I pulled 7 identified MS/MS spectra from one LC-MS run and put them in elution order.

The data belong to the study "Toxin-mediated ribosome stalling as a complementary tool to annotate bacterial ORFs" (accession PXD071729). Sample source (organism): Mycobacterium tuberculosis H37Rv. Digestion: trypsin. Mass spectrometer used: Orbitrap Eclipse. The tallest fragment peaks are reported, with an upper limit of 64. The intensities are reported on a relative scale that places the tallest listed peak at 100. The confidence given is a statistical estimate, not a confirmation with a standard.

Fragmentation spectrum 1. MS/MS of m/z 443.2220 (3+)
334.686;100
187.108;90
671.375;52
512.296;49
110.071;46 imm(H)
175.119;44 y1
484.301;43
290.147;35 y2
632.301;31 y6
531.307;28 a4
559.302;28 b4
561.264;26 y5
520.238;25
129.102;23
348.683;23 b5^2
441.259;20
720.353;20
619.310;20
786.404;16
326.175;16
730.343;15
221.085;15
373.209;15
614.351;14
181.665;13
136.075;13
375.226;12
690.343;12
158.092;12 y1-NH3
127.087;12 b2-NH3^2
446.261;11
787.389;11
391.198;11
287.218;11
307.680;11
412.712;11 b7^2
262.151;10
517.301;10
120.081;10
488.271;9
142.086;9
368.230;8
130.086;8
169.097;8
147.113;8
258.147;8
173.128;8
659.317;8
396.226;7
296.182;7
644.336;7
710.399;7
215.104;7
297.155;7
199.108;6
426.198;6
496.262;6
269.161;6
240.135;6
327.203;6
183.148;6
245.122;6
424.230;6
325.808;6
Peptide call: RIW(+31.99)AHAGVDDR 0.85

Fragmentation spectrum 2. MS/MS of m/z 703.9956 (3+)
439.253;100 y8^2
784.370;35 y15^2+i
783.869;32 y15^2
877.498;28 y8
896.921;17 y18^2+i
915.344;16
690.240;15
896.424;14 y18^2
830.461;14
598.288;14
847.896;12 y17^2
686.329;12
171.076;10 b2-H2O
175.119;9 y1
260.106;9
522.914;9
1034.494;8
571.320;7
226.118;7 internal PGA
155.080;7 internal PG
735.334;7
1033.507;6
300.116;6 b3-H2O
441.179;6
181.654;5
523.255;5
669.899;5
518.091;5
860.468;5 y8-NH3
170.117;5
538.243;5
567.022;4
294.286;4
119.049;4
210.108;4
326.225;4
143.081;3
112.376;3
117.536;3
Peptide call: STEPGAPSSMGDDPPRPASPR via the M+1 peak 0.90

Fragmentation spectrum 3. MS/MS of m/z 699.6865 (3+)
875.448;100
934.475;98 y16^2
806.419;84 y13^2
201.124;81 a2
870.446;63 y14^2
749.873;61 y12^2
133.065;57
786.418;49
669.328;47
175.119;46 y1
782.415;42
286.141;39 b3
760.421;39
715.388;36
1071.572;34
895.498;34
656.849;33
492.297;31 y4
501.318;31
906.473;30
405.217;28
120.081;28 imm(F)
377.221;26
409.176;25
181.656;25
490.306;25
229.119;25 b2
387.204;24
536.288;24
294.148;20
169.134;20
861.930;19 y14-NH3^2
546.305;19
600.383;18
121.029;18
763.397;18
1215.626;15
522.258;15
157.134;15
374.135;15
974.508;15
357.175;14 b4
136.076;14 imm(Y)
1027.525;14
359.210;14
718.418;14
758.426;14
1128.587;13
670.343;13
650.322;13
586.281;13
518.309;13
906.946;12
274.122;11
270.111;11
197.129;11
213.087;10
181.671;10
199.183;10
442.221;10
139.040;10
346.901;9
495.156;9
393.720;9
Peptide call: DLGAQITINYRDEDFVAR via the M+1 peak 0.90

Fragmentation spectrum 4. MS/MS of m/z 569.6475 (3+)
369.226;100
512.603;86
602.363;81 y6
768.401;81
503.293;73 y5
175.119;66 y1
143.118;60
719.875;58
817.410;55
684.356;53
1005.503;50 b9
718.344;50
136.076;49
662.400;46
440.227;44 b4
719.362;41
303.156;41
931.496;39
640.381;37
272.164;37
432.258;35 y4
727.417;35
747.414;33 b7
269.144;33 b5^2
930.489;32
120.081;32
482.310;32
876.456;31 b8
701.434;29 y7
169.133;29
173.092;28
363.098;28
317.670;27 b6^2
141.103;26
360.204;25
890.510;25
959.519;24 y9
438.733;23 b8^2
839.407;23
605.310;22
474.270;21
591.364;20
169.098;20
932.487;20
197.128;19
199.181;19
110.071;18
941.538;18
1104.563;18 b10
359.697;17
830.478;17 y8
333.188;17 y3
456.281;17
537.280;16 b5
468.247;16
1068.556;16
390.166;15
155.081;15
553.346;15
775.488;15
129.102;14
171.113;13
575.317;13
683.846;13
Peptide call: DRPAPPIEEVVAVASR via the M+1 peak 0.99

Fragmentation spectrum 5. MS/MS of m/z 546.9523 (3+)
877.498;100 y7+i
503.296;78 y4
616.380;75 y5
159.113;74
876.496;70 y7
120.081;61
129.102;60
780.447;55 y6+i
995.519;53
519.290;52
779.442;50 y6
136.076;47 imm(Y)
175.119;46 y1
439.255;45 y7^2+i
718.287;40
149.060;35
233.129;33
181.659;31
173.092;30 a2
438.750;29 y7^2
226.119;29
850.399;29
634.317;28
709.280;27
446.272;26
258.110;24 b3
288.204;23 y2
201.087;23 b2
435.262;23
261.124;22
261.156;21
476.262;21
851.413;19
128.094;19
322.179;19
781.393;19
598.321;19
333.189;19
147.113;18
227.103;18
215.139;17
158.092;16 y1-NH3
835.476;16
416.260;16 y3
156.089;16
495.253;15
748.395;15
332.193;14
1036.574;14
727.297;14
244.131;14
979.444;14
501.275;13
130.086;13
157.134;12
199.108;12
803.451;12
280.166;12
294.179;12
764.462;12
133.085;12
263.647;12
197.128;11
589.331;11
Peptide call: AEGITMSAPYLSQLR via the M+2 peak 0.99

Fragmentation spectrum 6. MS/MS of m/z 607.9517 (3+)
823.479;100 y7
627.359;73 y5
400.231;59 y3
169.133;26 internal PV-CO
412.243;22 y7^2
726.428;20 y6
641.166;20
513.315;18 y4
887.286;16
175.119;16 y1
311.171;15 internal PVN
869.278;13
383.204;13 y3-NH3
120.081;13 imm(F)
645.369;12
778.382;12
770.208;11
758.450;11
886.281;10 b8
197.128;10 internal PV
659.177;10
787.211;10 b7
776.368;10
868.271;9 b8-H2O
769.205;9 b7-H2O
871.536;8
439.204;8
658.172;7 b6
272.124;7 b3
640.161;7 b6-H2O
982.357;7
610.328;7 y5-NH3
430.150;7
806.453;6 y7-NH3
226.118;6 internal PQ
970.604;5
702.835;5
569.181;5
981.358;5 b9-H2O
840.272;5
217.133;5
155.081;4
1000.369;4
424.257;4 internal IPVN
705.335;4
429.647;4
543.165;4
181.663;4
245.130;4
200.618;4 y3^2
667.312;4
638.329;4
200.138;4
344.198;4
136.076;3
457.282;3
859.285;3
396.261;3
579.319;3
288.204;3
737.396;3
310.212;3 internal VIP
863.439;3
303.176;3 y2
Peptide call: DGVFADEVIPVNIPQR plus an iron(III) ion in place of three protons (+52.911 Da), site not determined 0.90

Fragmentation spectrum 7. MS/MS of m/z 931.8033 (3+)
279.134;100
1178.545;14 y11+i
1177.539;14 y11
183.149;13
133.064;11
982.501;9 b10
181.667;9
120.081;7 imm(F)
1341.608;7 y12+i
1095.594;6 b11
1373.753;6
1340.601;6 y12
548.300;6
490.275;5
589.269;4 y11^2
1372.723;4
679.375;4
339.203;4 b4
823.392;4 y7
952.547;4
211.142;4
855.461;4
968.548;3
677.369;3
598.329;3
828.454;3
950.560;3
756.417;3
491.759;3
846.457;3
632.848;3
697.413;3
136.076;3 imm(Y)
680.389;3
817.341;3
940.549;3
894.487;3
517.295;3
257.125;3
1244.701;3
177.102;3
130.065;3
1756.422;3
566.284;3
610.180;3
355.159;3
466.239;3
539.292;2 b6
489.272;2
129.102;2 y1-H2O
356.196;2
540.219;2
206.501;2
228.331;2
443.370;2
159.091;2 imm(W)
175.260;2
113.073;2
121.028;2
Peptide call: VPAAEALSWGLVSAVYPAADFDAEVDK via the M+2 peak 0.90